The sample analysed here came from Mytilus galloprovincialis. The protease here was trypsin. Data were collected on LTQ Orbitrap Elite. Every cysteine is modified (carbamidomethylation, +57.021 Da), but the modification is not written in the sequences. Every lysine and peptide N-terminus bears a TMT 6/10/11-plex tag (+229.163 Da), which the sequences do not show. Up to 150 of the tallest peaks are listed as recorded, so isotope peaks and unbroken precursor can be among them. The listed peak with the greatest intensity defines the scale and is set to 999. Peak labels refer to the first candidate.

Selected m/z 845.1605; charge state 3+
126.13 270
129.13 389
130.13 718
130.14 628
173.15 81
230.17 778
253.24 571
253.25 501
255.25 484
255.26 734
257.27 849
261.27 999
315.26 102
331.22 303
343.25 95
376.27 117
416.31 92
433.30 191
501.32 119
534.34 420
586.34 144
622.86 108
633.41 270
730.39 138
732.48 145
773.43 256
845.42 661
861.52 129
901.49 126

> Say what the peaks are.
126.13 = reporter | 129.13 = reporter | 130.13 = reporter | 130.14 = reporter | 230.17 = cleaved tag | 315.26 = a1 | 343.25 = b1 | 376.27 = y1 | 433.30 = y2 | 534.34 = y3 | 586.34 = b3 | 622.86 = b7++ | 633.41 = y4 | 732.48 = y5 | 861.52 = y6 | 901.49 = b12++

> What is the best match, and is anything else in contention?
LQDKDSVVESLEVVTGK 99%

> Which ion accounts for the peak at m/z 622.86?
m/z 622.86 is labelled b7++, which refers to the first 7 residues (LQDKDSV), charge 2+.

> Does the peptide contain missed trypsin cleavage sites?
1, located after K4.

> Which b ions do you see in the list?
b1, b3, b7 and b12.

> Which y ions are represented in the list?
y1, y2, y3, y4, y5 and y6.